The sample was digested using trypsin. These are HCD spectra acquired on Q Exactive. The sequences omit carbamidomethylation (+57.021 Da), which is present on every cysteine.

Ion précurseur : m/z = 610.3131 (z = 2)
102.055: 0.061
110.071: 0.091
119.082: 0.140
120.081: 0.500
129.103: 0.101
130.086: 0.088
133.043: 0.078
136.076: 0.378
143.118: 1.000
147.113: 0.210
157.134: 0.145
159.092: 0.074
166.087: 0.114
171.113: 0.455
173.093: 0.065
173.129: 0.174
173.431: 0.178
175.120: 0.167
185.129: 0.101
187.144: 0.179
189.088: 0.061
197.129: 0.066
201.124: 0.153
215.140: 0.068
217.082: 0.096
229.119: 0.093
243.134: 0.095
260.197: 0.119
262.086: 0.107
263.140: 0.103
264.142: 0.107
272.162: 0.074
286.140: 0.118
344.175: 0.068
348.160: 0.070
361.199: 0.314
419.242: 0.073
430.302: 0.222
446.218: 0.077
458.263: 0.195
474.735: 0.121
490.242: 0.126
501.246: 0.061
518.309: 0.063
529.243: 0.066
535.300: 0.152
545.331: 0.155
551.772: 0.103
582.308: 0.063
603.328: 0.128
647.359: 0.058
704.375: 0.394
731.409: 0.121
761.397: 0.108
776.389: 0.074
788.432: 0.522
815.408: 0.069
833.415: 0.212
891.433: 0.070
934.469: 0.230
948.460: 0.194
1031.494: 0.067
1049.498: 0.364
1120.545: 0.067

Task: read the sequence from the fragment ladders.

The precursor at m/z 610.3131, charge 2+, has a neutral mass of 1218.612 Da.

The y ladder begins at 19.018 (water plus a proton) and is read from the C-terminus:
y1 147.113: +128.095 = K
y2 260.197: +113.084 = L/I
y4 430.302: +170.105 = maybe A + V, or G + L/I; order not shown
y5 545.331: +115.029 = D
y6 731.409: +186.078 = W
y7 788.432: +57.023 = G
y8 948.460: +160.028 = C(+57.02)
y10 1120.545: +172.085 = maybe A + T; order not shown
The gap from the last y ion to the whole peptide (MH+) is 99.07, which corresponds to V

Start at 1.007 (a proton) and follow the b series from the N-terminus:
b2 171.113: +170.106 = maybe A + V, or G + L/I; order not shown
b3 272.162: +101.049 = T

The complement of y 1120.545 lies 71.03 from b 171.113: A

Combined: VATCGWD<170.105>LK. These steps give only the mass of each gap. Mass does not tell L from I, so L stands for either.

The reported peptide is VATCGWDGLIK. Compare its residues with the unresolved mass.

170.105: GL, 170.106 by calculation
Total: 1218.607 Da calculated, 1218.612 Da from the precursor.

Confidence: near certain, 99%
Labelled peaks:
129.103 → y(1)-H2O
130.086 → y(1)-NH3
133.043 → C(cam) immonium
143.118 → a(2)
147.113 → y(1)
159.092 → W immonium
171.113 → b(2)
260.197 → y(2)
272.162 → b(3)
286.140 → int DGL
430.302 → y(4)
474.735 → y(8)²⁺
545.331 → y(5)
551.772 → y(10)-H2O²⁺
731.409 → y(6)
788.432 → y(7)
948.460 → y(8)
1031.494 → y(9)-H2O
1120.545 → y(10)